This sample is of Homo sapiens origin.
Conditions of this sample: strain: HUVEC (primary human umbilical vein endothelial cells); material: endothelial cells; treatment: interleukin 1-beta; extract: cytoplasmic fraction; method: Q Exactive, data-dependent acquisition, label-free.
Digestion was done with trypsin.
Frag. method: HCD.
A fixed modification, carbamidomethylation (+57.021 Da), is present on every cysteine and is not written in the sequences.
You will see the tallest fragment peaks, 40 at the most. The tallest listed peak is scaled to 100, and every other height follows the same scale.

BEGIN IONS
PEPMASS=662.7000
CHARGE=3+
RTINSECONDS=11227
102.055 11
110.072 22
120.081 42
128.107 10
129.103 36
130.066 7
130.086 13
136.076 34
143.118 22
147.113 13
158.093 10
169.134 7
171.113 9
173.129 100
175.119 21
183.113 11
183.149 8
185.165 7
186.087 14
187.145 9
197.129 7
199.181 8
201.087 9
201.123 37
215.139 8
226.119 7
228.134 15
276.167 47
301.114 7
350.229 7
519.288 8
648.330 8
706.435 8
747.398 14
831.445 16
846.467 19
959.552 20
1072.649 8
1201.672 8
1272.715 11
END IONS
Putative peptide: SILNADVAELLVVEKDTR picked at isotope +1 (confidence 0.50); else SILN(+0.98)ADVAELLVVEKDTR (confidence 0.40)
Deamidation and a 13C precursor both add about 1 Da.
Protein match: Dimethyladenosine transferase 1, mitochondrial (TFB1M, Q8WVM0)
What each peak is for the first candidate:
m/z 102.055: E immonium
m/z 143.118: int. VA-28
m/z 158.093: y1-17
m/z 171.113: int. VA
m/z 173.129: a2
m/z 175.119: y1
m/z 183.113: b2-18
m/z 186.087: int. NA
m/z 201.087: int. AE
m/z 201.123: b2
m/z 228.134: int. LN
m/z 276.167: y2
m/z 301.114: int. NAD
m/z 519.288: y4
m/z 648.330: y5
m/z 747.398: y6
m/z 846.467: y7
m/z 959.552: y8
m/z 1201.672: y10
m/z 1272.715: y11